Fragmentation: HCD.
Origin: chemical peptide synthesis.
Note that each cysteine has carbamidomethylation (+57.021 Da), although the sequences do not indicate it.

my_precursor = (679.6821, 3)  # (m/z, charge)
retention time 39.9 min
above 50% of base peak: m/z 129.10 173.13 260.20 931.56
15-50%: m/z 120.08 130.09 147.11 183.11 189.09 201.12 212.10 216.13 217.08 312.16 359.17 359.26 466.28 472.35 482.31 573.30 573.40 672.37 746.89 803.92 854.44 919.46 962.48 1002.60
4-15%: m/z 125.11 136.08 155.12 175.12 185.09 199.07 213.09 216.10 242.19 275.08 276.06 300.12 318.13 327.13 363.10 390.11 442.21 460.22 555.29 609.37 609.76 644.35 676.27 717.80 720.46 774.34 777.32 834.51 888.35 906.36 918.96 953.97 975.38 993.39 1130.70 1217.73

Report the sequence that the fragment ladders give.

The precursor, m/z 679.6821 with charge state 3+, has neutral mass 2036.024 Da.

y series (read from the C-terminus; start 19.018, water plus a proton):
y1 147.11: +128.09 = K
y2 260.20: +113.09 = L/I
y3 359.26: +99.06 = V
y4 472.35: +113.09 = L/I
y5 573.40: +101.05 = T
y6 720.46: +147.06 = F
y7 834.51: +114.05 = N
y8 931.56: +97.05 = P
y9 1002.60: +71.04 = A
y10 1130.70: +128.10 = K
y11 1217.73: +87.03 = S
Last y -> MH+ (whole peptide): 819.30 = a gap of unknown composition

That gives <819.30>SKAPNFTLVLK; these steps do not settle the rest. L = Leu or Ile.

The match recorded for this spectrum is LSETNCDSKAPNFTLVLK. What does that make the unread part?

819.30: LSETNC(+57.02)D, 819.307 by calculation
Total: 2036.025 Da calculated, 2036.024 Da from the precursor.

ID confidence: 99%
Peak labels: 120.08 -> imm F; 129.10 -> y1-H2O; 130.09 -> y1-NH3; 147.11 -> y1; 173.13 -> a2; 183.11 -> b2-H2O; 189.09 -> int SE-CO; 199.07 -> int SE-H2O; 201.12 -> b2; 212.10 -> int PN; 216.10 -> int TN; 216.13 -> int SK; 217.08 -> int SE; 242.19 -> y2-H2O; 260.20 -> y2; 275.08 -> int NC; 276.06 -> int CD; 300.12 -> int SET-H2O; 312.16 -> b3-H2O; 318.13 -> int SET; 359.17 -> int PNF; 359.26 -> y3; 363.10 -> int CDS; 390.11 -> int NCD; 460.22 -> int PNFT; 466.28 -> y8^2; 472.35 -> y4; 573.30 -> int PNFTL; 573.40 -> y5; 609.37 -> y11^2; 672.37 -> int PNFTLV; 720.46 -> y6; 746.89 -> y13^2; 774.34 -> b14-H2O^2; 803.92 -> y14^2; 834.51 -> y7; 854.44 -> y15^2; 918.96 -> y16^2; 919.46 -> y16^2+i; 931.56 -> y8; 953.97 -> y17-NH3^2; 962.48 -> y17^2; 1002.60 -> y9; 1130.70 -> y10; 1217.73 -> y11